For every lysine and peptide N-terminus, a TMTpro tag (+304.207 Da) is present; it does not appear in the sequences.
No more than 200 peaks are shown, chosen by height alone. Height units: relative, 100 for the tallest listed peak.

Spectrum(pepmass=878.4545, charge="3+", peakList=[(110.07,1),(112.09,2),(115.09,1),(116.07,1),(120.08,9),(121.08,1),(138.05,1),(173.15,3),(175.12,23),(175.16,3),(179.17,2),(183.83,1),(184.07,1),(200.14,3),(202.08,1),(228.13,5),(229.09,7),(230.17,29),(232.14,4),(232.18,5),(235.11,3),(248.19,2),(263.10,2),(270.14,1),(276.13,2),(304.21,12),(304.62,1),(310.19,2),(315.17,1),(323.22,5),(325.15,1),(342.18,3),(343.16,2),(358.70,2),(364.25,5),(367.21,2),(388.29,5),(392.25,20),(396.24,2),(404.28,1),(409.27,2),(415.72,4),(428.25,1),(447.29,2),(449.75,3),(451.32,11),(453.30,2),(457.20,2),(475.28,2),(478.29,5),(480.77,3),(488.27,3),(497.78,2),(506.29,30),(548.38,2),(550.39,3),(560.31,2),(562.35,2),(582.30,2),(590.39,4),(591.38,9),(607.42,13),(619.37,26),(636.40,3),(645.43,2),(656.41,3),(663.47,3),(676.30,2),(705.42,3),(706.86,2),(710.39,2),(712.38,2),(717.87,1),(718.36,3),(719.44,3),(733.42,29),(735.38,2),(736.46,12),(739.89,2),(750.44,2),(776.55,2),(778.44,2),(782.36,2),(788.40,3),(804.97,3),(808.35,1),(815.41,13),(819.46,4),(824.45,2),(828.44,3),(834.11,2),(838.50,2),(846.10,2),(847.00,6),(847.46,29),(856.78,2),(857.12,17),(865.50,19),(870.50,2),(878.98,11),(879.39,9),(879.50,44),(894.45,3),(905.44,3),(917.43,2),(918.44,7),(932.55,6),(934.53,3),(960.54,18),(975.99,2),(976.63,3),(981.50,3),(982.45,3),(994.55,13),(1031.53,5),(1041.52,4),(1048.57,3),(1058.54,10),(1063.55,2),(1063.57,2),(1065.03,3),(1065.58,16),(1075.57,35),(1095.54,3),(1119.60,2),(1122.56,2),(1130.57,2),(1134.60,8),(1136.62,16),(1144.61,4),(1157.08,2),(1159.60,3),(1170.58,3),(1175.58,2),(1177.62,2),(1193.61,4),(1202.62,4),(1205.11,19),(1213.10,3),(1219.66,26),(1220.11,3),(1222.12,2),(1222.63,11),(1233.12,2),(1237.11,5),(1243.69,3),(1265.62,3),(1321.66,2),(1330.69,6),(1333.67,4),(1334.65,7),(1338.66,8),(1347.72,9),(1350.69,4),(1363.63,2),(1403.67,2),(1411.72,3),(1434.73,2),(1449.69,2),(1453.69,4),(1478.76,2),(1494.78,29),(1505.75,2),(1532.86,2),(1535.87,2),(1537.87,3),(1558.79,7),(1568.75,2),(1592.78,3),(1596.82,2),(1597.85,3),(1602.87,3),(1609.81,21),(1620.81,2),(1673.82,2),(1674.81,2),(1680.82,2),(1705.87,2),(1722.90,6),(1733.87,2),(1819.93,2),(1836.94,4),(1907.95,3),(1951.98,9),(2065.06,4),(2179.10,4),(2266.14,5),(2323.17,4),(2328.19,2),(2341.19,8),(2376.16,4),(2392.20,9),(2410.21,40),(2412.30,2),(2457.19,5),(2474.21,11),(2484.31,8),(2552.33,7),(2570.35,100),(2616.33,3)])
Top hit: SNLNNIDFQM[Oxidation]AAEEEKR
Probability: 0.99
Modifications: oxidation on M10; Chemical formula: C99[13C]14H183N27[15N]4O38S; Explained intensity: 45%; Species: Mus musculus; Measured neutral mass: 2632.342 Da
Marked peaks:
112.09: immonium R-NH3
120.08: immonium F
121.08: immonium F isotope
175.12: y1+
200.14: int NL-CO
228.13: int NL
229.09: int NN
235.11: int DF-CO
263.10: int DF
276.13: int FQ
304.21: y2++
342.18: int NLN
343.16: int NID
364.25: a1+
392.25: b1+
457.20: int NNID
478.29: a2+
488.27: b2-H2O+
497.78: y5++
506.29: b2+
562.35: int EK
590.39: y2-NH3+
591.38: a3+
607.42: y2+
619.37: b3+
705.42: a4+
719.44: y3-NH3+
733.42: b4+
736.46: y3+
819.46: a5+
847.46: b5+
857.12: precursor-CH4SO+++
865.50: y4+
932.55: a6+
960.54: b6+
994.55: y5+
1058.54: b7-NH3+
1065.58: y6+
1075.57: b7+
1119.60: y7-NH3+
1136.62: y7+
1219.66: y8-CH4SO+
1222.63: b8+
1333.67: b9-NH3+
1347.72: y9-CH4SO+
1350.69: b9+
1411.72: y9+
1494.78: y10-CH4SO+
1558.79: y10+
1568.75: b11+
1609.81: y11-CH4SO+
1673.82: y11+
1674.81: y11+ isotope
1722.90: y12-CH4SO+
1836.94: y13-CH4SO+

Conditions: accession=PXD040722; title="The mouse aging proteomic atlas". Organism: Mus musculus. Experimental condition: strain: C57BL/6J; genotype: wild type; mixed in run: ages 6, 15, 24 and 30 months. Protease for the digest: trypsin. MS/MS acquired on Orbitrap Fusion Lumos.